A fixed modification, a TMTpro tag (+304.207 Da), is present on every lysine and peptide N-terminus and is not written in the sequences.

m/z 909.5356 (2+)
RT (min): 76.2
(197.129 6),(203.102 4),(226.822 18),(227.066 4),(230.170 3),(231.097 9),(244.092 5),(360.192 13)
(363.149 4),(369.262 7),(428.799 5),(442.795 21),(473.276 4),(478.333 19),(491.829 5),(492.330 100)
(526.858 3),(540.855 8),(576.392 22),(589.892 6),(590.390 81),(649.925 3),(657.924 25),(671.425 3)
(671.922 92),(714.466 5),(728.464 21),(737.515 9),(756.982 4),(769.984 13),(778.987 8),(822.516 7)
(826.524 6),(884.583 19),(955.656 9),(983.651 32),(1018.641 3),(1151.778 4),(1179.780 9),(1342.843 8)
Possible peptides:
1. KFVPVYITEN (confidence 99%)
Mods: only the fixed ones
Molecular formula: C74[13C]14H138N14[15N]4O22
Precursor mass error: -1.0 ppm
Backbone bonds with an ion: 7 of 9
Organism: Bdellovibrio bacteriovorus
Precursor neutral mass: 1817.057 Da
Termini: one end was not made by the enzyme
Stretches of unproven order: P4-V5, E9-N10
Fragment matches: internal VP = 197.129, internal TE-CO = 203.102, internal TE = 231.097, y2-H2O+ = 244.092, internal PVY = 360.192, y3+ = 363.149, internal PVYI = 473.276, b5++ = 590.390, b6++ = 671.922, b7++ = 728.464, b1+ = 737.515, b8-H2O++ = 769.984, b8++ = 778.987, b2+ = 884.583, a3+ = 955.656, b3+ = 983.651, a5+ = 1151.778, b5+ = 1179.780, b6+ = 1342.843

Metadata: Protease used: trypsin. Acquisition was done on Orbitrap Fusion Lumos.